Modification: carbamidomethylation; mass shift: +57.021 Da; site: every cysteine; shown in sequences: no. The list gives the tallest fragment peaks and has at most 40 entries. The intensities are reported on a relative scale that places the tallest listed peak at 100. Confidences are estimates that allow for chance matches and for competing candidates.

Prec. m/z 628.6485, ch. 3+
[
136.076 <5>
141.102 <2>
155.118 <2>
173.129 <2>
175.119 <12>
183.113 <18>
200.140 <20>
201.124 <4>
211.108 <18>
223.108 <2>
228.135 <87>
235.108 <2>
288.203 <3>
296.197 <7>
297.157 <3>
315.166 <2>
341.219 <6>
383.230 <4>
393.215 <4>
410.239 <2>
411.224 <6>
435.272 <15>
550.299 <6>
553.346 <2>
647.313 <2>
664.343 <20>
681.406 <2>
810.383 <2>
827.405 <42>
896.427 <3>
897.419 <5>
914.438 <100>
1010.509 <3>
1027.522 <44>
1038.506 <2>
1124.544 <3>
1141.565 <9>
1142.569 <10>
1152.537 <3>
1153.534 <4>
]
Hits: {"TRPVVQVEDEDFFFR": 0.60}
Assignments:
ion	m/z
y1	175.119
b5	553.346
b6	681.406
Probably mixed in: LNISYNDFIR, charge 2, m/z 627.83; its peaks: b2 228.135, y2 288.203, b3 341.219, y3 435.272, y4 550.299, y5 664.343, y6 827.405, y7 914.438, y8 1027.522, y9 1141.565

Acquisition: Source organism: Moorella thermoacetica ATCC 39073. Sample conditions: strain: ATCC 39073. Protein cleavage by trypsin. These are HCD spectra acquired on Orbitrap Fusion Lumos.